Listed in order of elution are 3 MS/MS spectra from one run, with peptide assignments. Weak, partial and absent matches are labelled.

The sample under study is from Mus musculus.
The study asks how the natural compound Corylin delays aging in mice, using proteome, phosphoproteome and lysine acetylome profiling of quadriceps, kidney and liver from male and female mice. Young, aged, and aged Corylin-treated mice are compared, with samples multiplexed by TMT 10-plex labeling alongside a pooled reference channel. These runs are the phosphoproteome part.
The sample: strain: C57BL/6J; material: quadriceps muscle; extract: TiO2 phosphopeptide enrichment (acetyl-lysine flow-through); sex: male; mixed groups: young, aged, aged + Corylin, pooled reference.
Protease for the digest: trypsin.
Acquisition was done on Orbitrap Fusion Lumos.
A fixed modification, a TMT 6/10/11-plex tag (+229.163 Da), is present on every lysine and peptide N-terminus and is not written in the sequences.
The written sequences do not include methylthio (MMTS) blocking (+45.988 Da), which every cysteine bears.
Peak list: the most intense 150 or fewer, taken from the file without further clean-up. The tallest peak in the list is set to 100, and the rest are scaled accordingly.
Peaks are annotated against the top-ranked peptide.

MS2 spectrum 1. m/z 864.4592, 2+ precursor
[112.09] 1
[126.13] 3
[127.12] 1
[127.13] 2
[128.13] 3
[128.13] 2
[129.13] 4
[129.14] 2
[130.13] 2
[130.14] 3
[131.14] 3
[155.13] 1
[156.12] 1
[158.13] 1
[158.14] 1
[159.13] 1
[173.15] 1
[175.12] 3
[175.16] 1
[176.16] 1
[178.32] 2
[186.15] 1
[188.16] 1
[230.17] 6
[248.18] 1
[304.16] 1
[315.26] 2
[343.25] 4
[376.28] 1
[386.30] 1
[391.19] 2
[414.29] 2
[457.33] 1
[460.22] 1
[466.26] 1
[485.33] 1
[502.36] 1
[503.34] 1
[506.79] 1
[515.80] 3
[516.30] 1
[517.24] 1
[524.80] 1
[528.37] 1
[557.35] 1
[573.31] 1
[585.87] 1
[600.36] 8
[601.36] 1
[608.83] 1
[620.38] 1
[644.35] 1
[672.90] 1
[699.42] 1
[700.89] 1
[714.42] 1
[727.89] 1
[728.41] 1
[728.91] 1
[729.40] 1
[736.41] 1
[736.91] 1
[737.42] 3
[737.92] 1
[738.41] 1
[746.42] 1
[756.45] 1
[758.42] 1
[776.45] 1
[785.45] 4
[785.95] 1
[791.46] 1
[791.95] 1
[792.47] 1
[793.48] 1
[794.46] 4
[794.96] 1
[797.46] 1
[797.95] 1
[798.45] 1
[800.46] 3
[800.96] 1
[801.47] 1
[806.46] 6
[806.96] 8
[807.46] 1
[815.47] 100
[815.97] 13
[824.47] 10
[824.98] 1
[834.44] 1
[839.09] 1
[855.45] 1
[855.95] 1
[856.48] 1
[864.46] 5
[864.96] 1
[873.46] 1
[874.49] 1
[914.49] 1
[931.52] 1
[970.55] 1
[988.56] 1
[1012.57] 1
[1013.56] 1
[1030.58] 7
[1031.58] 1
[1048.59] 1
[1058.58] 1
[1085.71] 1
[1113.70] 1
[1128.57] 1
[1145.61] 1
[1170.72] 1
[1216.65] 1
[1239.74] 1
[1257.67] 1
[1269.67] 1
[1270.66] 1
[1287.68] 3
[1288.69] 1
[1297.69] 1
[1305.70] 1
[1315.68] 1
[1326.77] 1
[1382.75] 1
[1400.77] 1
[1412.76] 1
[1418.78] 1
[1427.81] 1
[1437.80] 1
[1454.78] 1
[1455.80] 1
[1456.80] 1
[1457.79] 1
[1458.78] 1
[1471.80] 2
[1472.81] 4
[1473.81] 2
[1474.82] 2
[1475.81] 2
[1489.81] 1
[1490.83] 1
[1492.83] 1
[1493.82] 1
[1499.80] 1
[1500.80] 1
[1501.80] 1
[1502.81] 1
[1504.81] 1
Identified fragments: precursor-H3PO4²⁺ 815.47; precursor-H3PO4²⁺ iso1 815.97; b4 600.36; y8-H3PO4 1030.58; tag ion 230.17; precursor²⁺ 864.46; tag reporter 129.13; b1 343.25; y8-H3PO4²⁺ 515.80; tag reporter 130.14; tag reporter 128.13; tag reporter 131.14; tag reporter 126.13; y1 175.12; y11-H3PO4 1287.68; tag reporter 130.13; tag reporter 127.13; b2 414.29; a1 315.26; tag reporter 128.13; tag reporter 129.14; y3 391.19; b3 485.33; y7-H3PO4 931.52; y10-H3PO4 1216.65; y9-H3PO4 1145.61; tag reporter 127.12; b5 699.42; y5-H3PO4 517.24; b9-H3PO4 1239.74; b11-H3PO4²⁺ 728.41; y11-H3PO4²⁺ 644.35; b7 1113.70; precursor-H2O²⁺ 855.45; a2 386.30; y2 304.16; y8-H3PO4²⁺ iso1 516.30; precursor²⁺ iso1 864.96; y8-H3PO4 iso1 1031.58; y4-H3PO4 460.22; y6-H3PO4 874.49; b4 iso1 601.36; y10-H3PO4²⁺ 608.83; b6 756.45; b7²⁺ 557.35; b9-H3PO4²⁺ 620.38; b8 1170.72; a7 1085.71; y11-H3PO4 iso1 1288.69; b8²⁺ 585.87; b10-H3PO4 1326.77; y9-H3PO4²⁺ 573.31; y7-H3PO4²⁺ 466.26; a3 457.33; precursor-H2O²⁺ iso1 855.95; imm. R-NH3 112.09; b11-H3PO4²⁺ iso1 728.91
Matches:
#1 LAADVGKGS(+79.97)SQ(+0.98)R (more likely than not, 65%)

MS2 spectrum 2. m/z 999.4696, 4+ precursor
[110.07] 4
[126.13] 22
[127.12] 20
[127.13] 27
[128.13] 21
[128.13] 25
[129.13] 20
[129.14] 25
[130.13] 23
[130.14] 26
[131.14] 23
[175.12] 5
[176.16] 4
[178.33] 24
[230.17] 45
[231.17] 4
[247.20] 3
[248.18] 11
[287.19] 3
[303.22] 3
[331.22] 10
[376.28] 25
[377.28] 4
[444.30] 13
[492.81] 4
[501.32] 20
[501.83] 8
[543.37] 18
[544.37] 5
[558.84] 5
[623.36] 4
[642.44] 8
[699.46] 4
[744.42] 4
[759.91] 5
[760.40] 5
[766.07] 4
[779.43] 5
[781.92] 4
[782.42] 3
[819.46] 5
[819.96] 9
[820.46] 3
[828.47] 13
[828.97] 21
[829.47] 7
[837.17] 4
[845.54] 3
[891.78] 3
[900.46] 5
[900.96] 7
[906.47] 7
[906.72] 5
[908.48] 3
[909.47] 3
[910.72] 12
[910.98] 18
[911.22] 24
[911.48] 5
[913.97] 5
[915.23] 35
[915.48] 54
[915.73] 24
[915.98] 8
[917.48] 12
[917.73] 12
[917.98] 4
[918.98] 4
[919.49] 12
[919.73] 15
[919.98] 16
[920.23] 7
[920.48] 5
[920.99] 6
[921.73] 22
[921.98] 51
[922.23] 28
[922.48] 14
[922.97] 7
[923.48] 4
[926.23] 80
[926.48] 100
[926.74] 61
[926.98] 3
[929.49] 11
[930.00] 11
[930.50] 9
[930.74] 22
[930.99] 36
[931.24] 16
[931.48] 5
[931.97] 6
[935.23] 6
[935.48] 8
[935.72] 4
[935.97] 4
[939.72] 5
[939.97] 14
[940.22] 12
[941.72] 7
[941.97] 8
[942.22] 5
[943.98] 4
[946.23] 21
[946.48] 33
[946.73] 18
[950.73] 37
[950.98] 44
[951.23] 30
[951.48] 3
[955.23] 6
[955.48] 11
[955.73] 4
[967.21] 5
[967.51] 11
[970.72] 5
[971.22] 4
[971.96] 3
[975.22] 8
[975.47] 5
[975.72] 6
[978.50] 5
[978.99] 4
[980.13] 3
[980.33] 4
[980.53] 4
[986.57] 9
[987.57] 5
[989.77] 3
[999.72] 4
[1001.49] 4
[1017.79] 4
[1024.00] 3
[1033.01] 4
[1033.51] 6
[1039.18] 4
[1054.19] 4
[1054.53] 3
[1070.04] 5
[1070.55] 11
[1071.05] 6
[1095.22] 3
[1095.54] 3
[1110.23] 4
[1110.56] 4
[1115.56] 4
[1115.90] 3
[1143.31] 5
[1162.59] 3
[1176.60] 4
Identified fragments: tag ion 230.17; tag reporter 127.13; tag reporter 130.14; y1 376.28; tag reporter 129.14; tag reporter 128.13; tag reporter 130.13; tag reporter 131.14; tag reporter 126.13; tag reporter 128.13; y12-H3PO4²⁺ iso1 828.97; tag reporter 127.12; tag reporter 129.13; y6²⁺ 501.32; b3 543.37; b2 444.30; y12-H3PO4²⁺ 828.47; y14-H3PO4²⁺ iso1 930.00; y14-H3PO4²⁺ 929.49; b1 331.22; y14-H3PO4²⁺ iso2 930.50; b8 986.57; b4 642.44; y6²⁺ iso1 501.83; y12-H3PO4²⁺ iso2 829.47; y7²⁺ 558.84; b8 iso1 987.57; b3 iso1 544.37; b13-H3PO4²⁺ 781.92; b5 699.46; y8²⁺ 623.36; y1 iso1 377.28; tag ion iso1 231.17; y6-NH3²⁺ 492.81; y10²⁺ 744.42; a1 303.22; b13-H3PO4²⁺ iso1 782.42; y5 845.54
Matches:
#1 TLVVGSAESYTS(+79.97)RPS(+79.97)DSDVS(+79.97)LEEDREALRK (less likely, 20%)
#2 TLVVGSAESYT(+79.97)SRPS(+79.97)DSDVS(+79.97)LEEDREALRK (less likely, 15%)
#3 TLVVGSAESY(+79.97)TSRPS(+79.97)DSDVS(+79.97)LEEDREALRK (less likely, 10%)
#4 TLVVGSAESY(+79.97)TS(+79.97)RPSDSDVS(+79.97)LEEDREALRK (less likely, 10%)
Positional isomers that this scan does not fully resolve.

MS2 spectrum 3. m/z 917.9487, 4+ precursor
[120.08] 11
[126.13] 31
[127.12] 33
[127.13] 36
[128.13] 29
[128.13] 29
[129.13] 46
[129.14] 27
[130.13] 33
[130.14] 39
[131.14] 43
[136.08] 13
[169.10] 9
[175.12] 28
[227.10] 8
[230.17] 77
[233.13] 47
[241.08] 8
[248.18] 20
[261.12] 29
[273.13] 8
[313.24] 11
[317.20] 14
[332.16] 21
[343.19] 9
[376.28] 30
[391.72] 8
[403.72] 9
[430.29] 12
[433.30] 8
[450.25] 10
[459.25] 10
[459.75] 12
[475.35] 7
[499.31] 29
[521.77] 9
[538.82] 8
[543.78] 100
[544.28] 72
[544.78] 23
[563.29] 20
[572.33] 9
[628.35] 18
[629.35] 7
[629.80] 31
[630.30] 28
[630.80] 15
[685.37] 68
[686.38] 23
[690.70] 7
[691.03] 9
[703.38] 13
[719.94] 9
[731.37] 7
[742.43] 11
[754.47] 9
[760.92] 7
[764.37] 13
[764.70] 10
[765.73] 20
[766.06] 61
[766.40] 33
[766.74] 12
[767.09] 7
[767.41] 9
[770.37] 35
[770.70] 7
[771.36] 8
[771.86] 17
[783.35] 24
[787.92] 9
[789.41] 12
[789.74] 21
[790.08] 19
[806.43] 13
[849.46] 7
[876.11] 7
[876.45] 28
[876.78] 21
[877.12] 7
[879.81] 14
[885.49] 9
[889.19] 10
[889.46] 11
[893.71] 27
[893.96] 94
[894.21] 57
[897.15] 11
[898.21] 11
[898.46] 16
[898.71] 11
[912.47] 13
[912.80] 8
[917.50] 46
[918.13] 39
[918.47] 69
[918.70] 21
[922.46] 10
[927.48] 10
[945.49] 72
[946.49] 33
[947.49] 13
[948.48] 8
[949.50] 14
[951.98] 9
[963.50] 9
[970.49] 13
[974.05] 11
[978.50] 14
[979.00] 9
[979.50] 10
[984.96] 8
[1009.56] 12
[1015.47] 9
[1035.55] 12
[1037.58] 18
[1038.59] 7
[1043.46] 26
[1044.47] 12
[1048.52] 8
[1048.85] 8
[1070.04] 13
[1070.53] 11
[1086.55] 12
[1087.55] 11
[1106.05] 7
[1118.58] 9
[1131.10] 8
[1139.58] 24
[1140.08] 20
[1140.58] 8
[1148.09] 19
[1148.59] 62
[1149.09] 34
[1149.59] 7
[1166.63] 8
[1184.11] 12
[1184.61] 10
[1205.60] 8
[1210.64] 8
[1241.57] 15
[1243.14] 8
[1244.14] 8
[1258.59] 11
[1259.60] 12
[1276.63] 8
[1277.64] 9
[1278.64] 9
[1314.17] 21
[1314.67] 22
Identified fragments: y9²⁺ 543.78; tag ion 230.17; y9²⁺ iso1 544.28; b7-H3PO4 945.49; b5-H3PO4 685.37; b17²⁺ 1148.59; tag reporter 129.13; tag reporter 131.14; tag reporter 130.14; tag reporter 127.13; b17²⁺ iso1 1149.09; tag reporter 130.13; tag reporter 127.12; b7-H3PO4 iso1 946.49; tag reporter 126.13; y11²⁺ 629.80; tag reporter 128.13; b3-H3PO4 499.31; tag reporter 128.13; y11²⁺ iso1 630.30; y1 175.12; tag reporter 129.14; b7 1043.46; b5 783.35; b17-H2O²⁺ 1139.58; y9²⁺ iso2 544.78; b5-H3PO4 iso1 686.38; y20³⁺ iso1 789.74; internal-PYA 332.16; y5 563.29; y19³⁺ 765.73; b17-H2O²⁺ iso1 1140.08; y19²⁺ 1148.09; y20³⁺ iso2 790.08; b4-H3PO4 628.35; y11²⁺ iso2 630.80; y11-NH3 1241.57; y16²⁺ 978.50; b1 317.20; b7-H3PO4 iso2 947.49; imm. Y 136.08; y11 iso1 1259.60; b2 430.29; y20³⁺ 789.41; y9 1086.55; b7 iso1 1044.47; imm. F 120.08; y9 iso1 1087.55; y11 1258.59; y16²⁺ iso2 979.50; y8-NH3 922.46; y16²⁺ iso1 979.00; internal-PELGK 754.47; a7 1015.47; b10-H3PO4 iso2 1278.64; b10-H3PO4 iso1 1277.64; b9-H3PO4 1205.60; b17-H2O²⁺ iso2 1140.58; y14²⁺ 771.36; b10-H3PO4 1276.63; b20-H3PO4²⁺ 1243.14; y22³⁺ 876.11; b17²⁺ iso2 1149.59; b4-H3PO4 iso1 629.35
Matches:
#1 SLS(+79.97)EGPYPYAPELGKPAN(+0.98)GDFGYRPAGYR (highly likely, 90%)
Formula: C159[13C]8H245N38[15N]2O51P